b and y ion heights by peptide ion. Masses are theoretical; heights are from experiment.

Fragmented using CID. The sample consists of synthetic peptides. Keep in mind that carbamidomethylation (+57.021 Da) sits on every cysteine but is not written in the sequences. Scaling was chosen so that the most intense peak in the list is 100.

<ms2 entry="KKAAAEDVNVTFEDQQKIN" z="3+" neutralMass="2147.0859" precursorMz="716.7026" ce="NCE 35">
<mz>200.139 246.145 257.197 300.179 328.234 357.693 373.196 374.240 399.271 407.227 437.717 464.248 470.309 502.298 511.251 513.783 561.775 564.306 599.351 611.309 630.357 637.841 668.331 702.362 745.384 759.875 775.378 813.446 823.905 839.900 874.427 875.418 887.934 910.937 927.489 946.455 951.981 1008.523 1010.503 1021.495 1026.558 1122.543 1127.605 1221.611 1274.674 1335.654 1403.717 1434.722 1518.743</mz>
<h>1 2 1 1 1 1 1 3 1 1 1 2 1 3 3 12 1 12 2 1 3 15 2 15 6 12 1 3 12 1 7 3 37 1 2 1 82 100 4 6 4 6 2 1 1 1 1 1 1</h>
<annotation>"b4(2+)" "y2" "b2" "b6(2+)" "b3" "b7(2+)" "y6(2+)" "y3" "b4" "b8(2+)" "y7(2+)" "b9(2+)" "b5" "y4" "y8(2+)" "b10(2+)" "y9(2+)" "b11(2+)" "b6" "y10(2+)" "y5" "b12(2+)" "y11(2+)" "b13(2+)" "y6" "b14(2+)" "y13(2+)" "b8" "b15(2+)" "y14(2+)" "y7" "y15(2+)" "b16(2+)" "y16(2+)" "b9" "y17(2+)" "b17(2+)" "b18(2+)" "y18(2+)" "y8" "b10" "y9" "b11" "y10" "b12" "y11" "b13" "y12" "b14"</annotation>
</ms2>

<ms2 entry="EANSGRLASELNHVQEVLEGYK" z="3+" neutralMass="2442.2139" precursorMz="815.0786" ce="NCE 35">
<mz>305.166 308.146 310.176 315.130 367.198 400.206 402.162 419.221 459.183 483.251 496.240 508.244 564.786 601.314 609.324 615.284 621.807 658.336 690.337 708.393 714.878 728.369 739.871 779.399 799.406 822.915 837.435 858.434 868.422 886.438 914.976 917.956 965.494 993.026 1015.480 1021.537 1039.019 1064.562 1067.530 1122.074 1128.564 1149.062 1157.593 1201.621 1242.607 1315.664 1379.666 1478.735</mz>
<h>2 2 7 5 35 4 8 6 4 5 18 2 7 51 25 18 6 31 57 47 22 16 100 53 25 2 24 16 40 6 11 32 94 8 32 11 34 58 50 10 20 19 4 14 33 5 4 3</h>
<annotation>"y5(2+)" "b6(2+)" "y2" "b3" "y3" "b8(2+)" "b4" "y7(2+)" "b5" "y8(2+)" "y4" "b10(2+)" "b11(2+)" "y10(2+)" "y5" "b6" "b12(2+)" "y11(2+)" "b13(2+)" "y6" "y12(2+)" "b7" "b14(2+)" "y13(2+)" "b8" "y14(2+)" "y7" "y15(2+)" "b16(2+)" "b9" "y16(2+)" "b17(2+)" "y8" "y17(2+)" "b10" "y18(2+)" "b19(2+)" "y9" "b20(2+)" "y20(2+)" "b11" "b21(2+)" "y21(2+)" "y10" "b12" "y11" "b13" "b14"</annotation>
</ms2>

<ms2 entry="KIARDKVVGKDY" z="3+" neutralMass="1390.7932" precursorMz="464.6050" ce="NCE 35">
<mz>182.081 213.105 291.150 292.679 297.108 313.223 340.684 356.727 404.732 406.261 425.203 469.325 482.225 484.306 540.296 548.353 575.814 581.293 584.352 605.867 632.356 680.361 712.446 808.456 811.515 910.583 923.483 1095.700</mz>
<h>14 1 3 9 6 1 2 13 31 15 12 1 15 15 9 26 55 23 11 21 100 12 6 2 3 1 1 1</h>
<annotation>"y1" "y3(2+)" "y5(2+)" "b5(2+)" "y2" "b3" "y6(2+)" "b6(2+)" "y7(2+)" "b7(2+)" "y3" "b4" "y4" "b9(2+)" "y9(2+)" "b10(2+)" "y10(2+)" "y5" "b5" "b11(2+)" "y11(2+)" "y6" "b6" "y7" "b7" "b8" "y8" "b10"</annotation>
</ms2>